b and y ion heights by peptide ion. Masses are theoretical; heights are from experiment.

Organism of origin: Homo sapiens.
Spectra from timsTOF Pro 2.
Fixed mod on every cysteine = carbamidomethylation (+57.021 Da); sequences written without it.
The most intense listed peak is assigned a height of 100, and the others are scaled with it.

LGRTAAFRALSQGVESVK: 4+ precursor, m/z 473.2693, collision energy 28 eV
- (246.18 32.5) <y2>
- (333.21 39.0) <y3>
- (437.26 100.0) <b8(2+)>
- (462.26 28.5) <y4>
- (472.77 34.8) <b9(2+)>
- (499.30 33.4) <b5>
- (529.32 25.2) <b10(2+)>
- (570.34 19.3) <b6>
- (572.83 30.8) <b11(2+)>
- (587.33 31.5) <y11(2+)>
- (618.35 24.3) <y6>
- (636.86 41.3) <b12(2+)>
- (660.87 12.5) <y12(2+)>
- (665.37 48.5) <b13(2+)>
- (696.39 27.5) <y13(2+)>
- (714.91 46.2) <b14(2+)>
- (717.40 20.3) <b7>
- (746.40 17.1) <y7>
- (833.44 16.7) <y8>
- (873.51 26.2) <b8>
- (944.54 25.9) <b9>

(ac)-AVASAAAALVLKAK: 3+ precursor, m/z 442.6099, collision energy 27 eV
- (218.15 60.6) <y2>
- (279.70 78.7) <y5(2+)>
- (407.28 82.0) <y8(2+)>
- (442.80 100.0) <y9(2+)>
- (459.33 94.0) <y4>
- (513.27 42.0) <b6>
- (521.83 67.3) <y11(2+)>
- (557.35 93.3) <y12(2+)>
- (558.40 13.3) <y5>
- (671.48 52.7) <y6>
- (742.52 73.3) <y7>
- (813.56 65.3) <y8>
- (884.59 32.0) <y9>
- (955.63 64.0) <y10>

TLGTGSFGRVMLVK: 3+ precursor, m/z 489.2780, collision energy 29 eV
- (272.16 42.1) <b3>
- (359.27 19.4) <y3>
- (430.23 66.2) <b5>
- (488.76 35.6) <b10(2+)>
- (490.31 27.3) <y4>
- (547.31 81.9) <y10(2+)>
- (589.37 34.7) <y5>
- (597.84 68.1) <y11(2+)>
- (626.35 100.0) <y12(2+)>
- (682.89 10.2) <y13(2+)>
- (745.48 42.6) <y6>
- (802.50 34.7) <y7>
- (949.57 24.1) <y8>
- (1036.60 28.7) <y9>
- (1093.62 24.5) <y10>
- (1107.56 18.5) <b11>

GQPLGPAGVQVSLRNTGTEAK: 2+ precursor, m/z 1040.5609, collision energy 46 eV
- (720.35 64.6) <y7>
- (777.43 29.1) <b9>
- (1175.64 89.9) <y11>
- (1303.70 83.5) <y12>
- (1402.76 100.0) <y13>

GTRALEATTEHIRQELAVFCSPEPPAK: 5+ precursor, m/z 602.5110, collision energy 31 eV
- (315.20 32.6) <y3>
- (319.68 40.4) <y6(2+)>
- (412.26 100.0) <y4>
- (499.30 23.9) <b5>
- (601.80 37.2) <y11(2+)>
- (628.34 33.1) <b6>
- (638.35 64.3) <y6>
- (699.38 31.4) <b7>
- (718.88 52.7) <b13(2+)>
- (725.38 19.6) <y7>
- (800.43 25.9) <b8>
- (847.43 29.1) <b15(2+)>
- (885.41 29.7) <y8>
- (901.47 10.1) <b9>
- (903.98 30.5) <b16(2+)>
- (939.50 58.5) <b17(2+)>
- (989.03 30.8) <b18(2+)>
- (990.01 22.2) <y17(2+)>
- (1030.52 24.2) <b10>
- (1062.56 24.5) <b19(2+)>

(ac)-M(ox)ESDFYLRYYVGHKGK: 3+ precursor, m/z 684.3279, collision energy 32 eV
- (319.10 22.2) <b2>
- (332.23 16.1) <y3>
- (406.13 15.8) <b3>
- (469.29 19.2) <y4>
- (476.26 1.5) <y8(2+)>
- (526.31 12.8) <y5>
- (554.31 42.2) <y9(2+)>
- (610.85 19.2) <y10(2+)>
- (625.38 11.9) <y6>
- (668.22 12.9) <b5>
- (692.38 28.1) <y11(2+)>
- (765.91 20.0) <y12(2+)>
- (788.44 6.6) <y7>
- (823.43 21.0) <y13(2+)>
- (831.29 6.4) <b6>
- (866.94 22.9) <y14(2+)>
- (931.47 100.0) <y15(2+)>
- (951.50 10.6) <y8>
- (1100.47 8.6) <b8>
- (1263.54 12.4) <b9>

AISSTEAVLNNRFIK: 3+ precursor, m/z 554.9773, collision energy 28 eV
- (272.16 21.4) <b3>
- (359.19 22.5) <b4>
- (502.31 32.3) <y8(2+)>
- (537.82 41.0) <y9(2+)>
- (589.28 12.4) <b6>
- (602.35 34.1) <y10(2+)>
- (652.87 19.8) <y11(2+)>
- (677.41 18.2) <y5>
- (696.39 27.2) <y12(2+)>
- (739.90 100.0) <y13(2+)>
- (791.45 19.6) <y6>
- (796.44 37.3) <y14(2+)>
- (904.54 34.9) <y7>
- (1003.60 14.6) <y8>
- (1074.64 15.3) <y9>
- (1203.68 11.6) <y10>

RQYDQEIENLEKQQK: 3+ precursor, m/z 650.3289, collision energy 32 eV
- (346.16 42.7) <b5(2+)>
- (387.23 39.6) <y6(2+)>
- (403.23 18.8) <y3>
- (410.68 62.8) <b6(2+)>
- (444.25 39.6) <y7(2+)>
- (448.23 64.2) <b3>
- (467.22 37.5) <b7(2+)>
- (508.77 43.7) <y8(2+)>
- (531.32 58.3) <y4>
- (531.75 52.9) <b8(2+)>
- (563.26 71.0) <b4>
- (588.77 40.3) <b9(2+)>
- (629.84 18.1) <y10(2+)>
- (645.31 23.9) <b10(2+)>
- (660.37 55.6) <y5>
- (691.32 46.1) <b5>
- (709.83 24.2) <b11(2+)>
- (773.45 18.4) <y6>
- (820.36 100.0) <b6>
- (837.91 39.3) <b13(2+)>
- (887.49 46.1) <y7>
- (901.94 32.1) <b14(2+)>
- (933.44 23.5) <b7>
- (1016.54 11.9) <y8>
- (1062.49 22.9) <b8>
- (1129.62 14.3) <y9>
- (1176.53 25.6) <b9>
- (1289.61 21.2) <b10>

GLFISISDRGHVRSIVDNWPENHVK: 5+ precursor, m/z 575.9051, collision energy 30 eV
- (318.18 16.2) <b3>
- (362.19 38.7) <y6(2+)>
- (383.24 23.9) <y3>
- (431.27 13.0) <b4>
- (497.28 31.6) <y4>
- (512.25 27.3) <y8(2+)>
- (592.31 19.6) <b11(2+)>
- (626.33 25.7) <y5>
- (641.85 28.6) <b12(2+)>
- (719.36 33.7) <y12(2+)>
- (723.38 100.0) <y6>
- (909.46 15.9) <y7>
- (927.01 24.1) <b17(2+)>
- (989.54 27.9) <b9>
- (1023.50 15.9) <y8>
- (1079.55 9.3) <y18(2+)>
- (1138.53 15.4) <y9>

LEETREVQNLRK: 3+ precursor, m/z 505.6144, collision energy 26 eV
- (243.13 7.9) <b2>
- (315.17 4.6) <b5(2+)>
- (329.70 8.8) <y5(2+)>
- (372.18 3.5) <b3>
- (379.24 3.5) <y6(2+)>
- (379.69 3.8) <b6(2+)>
- (416.30 2.2) <y3>
- (443.76 3.4) <y7(2+)>
- (473.22 2.9) <b4>
- (493.25 3.5) <b8(2+)>
- (521.81 7.0) <y8(2+)>
- (530.34 7.5) <y4>
- (572.33 18.1) <y9(2+)>
- (629.33 4.3) <b5>
- (636.85 100.0) <y10(2+)>
- (658.40 9.5) <y5>
- (684.87 3.2) <b11(2+)>
- (701.38 88.4) <y11(2+)>
- (757.47 2.5) <y6>
- (758.37 4.2) <b6>
- (857.44 4.1) <b7>
- (886.51 1.5) <y7>
- (985.49 2.8) <b8>
- (1099.54 1.9) <b9>

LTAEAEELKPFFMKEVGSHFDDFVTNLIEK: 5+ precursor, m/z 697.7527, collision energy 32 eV
- (389.24 92.6) <y3>
- (415.22 52.9) <b4>
- (502.32 95.8) <y4>
- (616.37 100.0) <y5>
- (717.41 79.3) <y6>
- (744.34 88.4) <b7>
- (816.48 55.4) <y7>
- (818.43 29.8) <b14(2+)>
- (925.45 96.7) <y16(2+)>
- (963.55 71.9) <y8>
- (989.50 99.2) <y17(2+)>
- (1078.58 33.9) <y9>
- (1261.60 61.1) <b22(2+)>
- (1340.67 16.5) <y11>

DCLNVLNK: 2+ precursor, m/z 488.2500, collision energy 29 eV
- (261.16 36.2) <y2>
- (276.06 50.0) <b2>
- (374.24 15.9) <y3>
- (389.15 11.6) <b3>
- (473.31 27.9) <y4>
- (503.19 10.5) <b4>
- (587.35 100.0) <y5>
- (602.26 70.3) <b5>
- (700.44 96.0) <y6>
- (715.34 9.8) <b6>
- (860.47 29.7) <y7>

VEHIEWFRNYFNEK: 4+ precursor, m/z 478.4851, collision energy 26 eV
- (276.16 44.9) <y2>
- (366.18 4.6) <b3>
- (390.20 76.5) <y3>
- (479.26 33.7) <b4>
- (537.27 41.8) <y4>
- (549.28 63.3) <b8(2+)>
- (559.27 87.3) <y8(2+)>
- (652.31 46.4) <y9(2+)>
- (687.83 56.6) <b10(2+)>
- (700.33 40.3) <y5>
- (716.84 100.0) <y10(2+)>
- (773.38 68.9) <y11(2+)>
- (970.47 31.6) <y7>